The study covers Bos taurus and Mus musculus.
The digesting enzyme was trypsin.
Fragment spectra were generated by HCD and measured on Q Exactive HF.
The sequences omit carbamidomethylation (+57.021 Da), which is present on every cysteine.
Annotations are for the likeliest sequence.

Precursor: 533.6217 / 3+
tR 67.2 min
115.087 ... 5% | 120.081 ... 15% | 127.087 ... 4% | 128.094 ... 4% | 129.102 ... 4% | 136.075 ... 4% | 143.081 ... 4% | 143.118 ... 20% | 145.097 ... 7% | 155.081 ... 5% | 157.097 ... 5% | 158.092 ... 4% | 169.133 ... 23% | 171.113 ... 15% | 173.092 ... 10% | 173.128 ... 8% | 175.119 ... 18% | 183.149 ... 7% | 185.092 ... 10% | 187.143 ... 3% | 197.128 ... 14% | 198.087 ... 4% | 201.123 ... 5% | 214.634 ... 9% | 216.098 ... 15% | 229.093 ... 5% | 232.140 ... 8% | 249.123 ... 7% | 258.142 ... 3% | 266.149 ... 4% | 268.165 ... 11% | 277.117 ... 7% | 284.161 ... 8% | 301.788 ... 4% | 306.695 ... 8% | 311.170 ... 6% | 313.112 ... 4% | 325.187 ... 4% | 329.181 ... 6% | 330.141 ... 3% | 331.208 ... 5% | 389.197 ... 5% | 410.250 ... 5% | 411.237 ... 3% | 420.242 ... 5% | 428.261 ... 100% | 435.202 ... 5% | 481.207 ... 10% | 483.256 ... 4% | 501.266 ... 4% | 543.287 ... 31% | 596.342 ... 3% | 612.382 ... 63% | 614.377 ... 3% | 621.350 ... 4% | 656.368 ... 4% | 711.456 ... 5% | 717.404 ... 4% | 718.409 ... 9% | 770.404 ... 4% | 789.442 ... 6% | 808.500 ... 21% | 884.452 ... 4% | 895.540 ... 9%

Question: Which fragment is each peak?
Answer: 175.119 (y1 +R), 232.140 (y2 +G), 331.208 (y3 +V), 428.261 (y4 +P), 214.634 (y4^2), 543.287 (y5 +D), 656.368 (y6 +I), 884.452 (y8 +NN), 173.092 (b2 +AT), 501.266 (b5 +LSQ), 158.092 (y1-NH3), 410.250 (y4-H2O), 411.237 (y4-NH3), 155.081 (b2-H2O), 268.165 (b3-H2O), 483.256 (b5-H2O), 596.342 (b6-H2O), 145.097 (a2), 311.170 (internal-LSQ-H2O), 329.181 (internal-LSQ), 330.141 (internal-TNN)

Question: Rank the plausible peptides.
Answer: ATLSQITNNIDPVGR (99%)